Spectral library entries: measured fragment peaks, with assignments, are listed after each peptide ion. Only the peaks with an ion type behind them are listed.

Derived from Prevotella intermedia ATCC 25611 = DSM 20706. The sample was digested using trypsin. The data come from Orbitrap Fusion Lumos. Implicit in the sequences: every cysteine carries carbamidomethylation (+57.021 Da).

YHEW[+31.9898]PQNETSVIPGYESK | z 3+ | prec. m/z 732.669
110.071|14% immonium H
129.102|36% y(1)-H2O
130.086|13% y(1)-NH3
136.076|24% immonium Y
147.113|29% y(1)
226.119|17% internal-PQ
301.130|33% b(2)
340.666|12% y(6)^2
430.172|17% b(3)
447.188|22% internal-PGYE
469.206|9% internal-PQNE
583.273|9% y(5)
630.234|10% b(4)-H2O
648.242|48% b(4)
680.326|100% y(6)
793.412|28% y(7)
873.355|8% b(6)
892.475|8% y(8)
979.511|17% y(9)
Reliability: highly likely